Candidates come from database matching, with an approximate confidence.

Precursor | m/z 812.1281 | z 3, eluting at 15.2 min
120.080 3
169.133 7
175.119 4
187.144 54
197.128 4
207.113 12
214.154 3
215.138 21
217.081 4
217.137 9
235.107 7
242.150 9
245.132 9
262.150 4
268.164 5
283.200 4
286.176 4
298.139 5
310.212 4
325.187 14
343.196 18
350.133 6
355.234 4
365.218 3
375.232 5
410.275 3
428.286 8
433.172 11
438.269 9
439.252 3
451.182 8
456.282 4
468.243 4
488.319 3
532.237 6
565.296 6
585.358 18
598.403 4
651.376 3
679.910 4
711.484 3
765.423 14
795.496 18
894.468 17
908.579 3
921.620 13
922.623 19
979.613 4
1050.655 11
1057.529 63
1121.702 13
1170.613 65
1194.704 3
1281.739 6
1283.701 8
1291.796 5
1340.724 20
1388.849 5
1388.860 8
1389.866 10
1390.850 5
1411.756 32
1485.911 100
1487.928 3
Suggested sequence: SFDTVIGAGTPPGLAEPLLVVRPK
Confidence: very likely
Formula: C112H184N28O32
Calculated mass: 2433.3631 Da
Cleavages seen: 11 of 23
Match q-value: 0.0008
Order not fixed by the main ion series: S1-F2, V5-T10, G13-L14, P17-L18, V20-K24
Peak assignments: 120.080 [imm(F)] | 207.113 [a2] | 235.107 [b2] | 242.150 [internal-IGA] | 268.164 [internal-PGL] | 298.139 [internal-AEP] | 350.133 [b3] | 365.218 [internal-PPGL] | 433.172 [b4-18] | 451.182 [b4] | 468.243 [internal-PGLAE] | 532.237 [b5-18] | 565.296 [internal-PPGLAE] | 598.403 [y5] | 711.484 [y6] | 921.620 [y8] | 1050.655 [y9] | 1121.702 [y10] | 1291.796 [y12] | 1388.860 [y13] | 1389.866 [y13 M+1] | 1485.911 [y14]

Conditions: The enzyme used for digestion was trypsin. MS used: Orbitrap Fusion Lumos.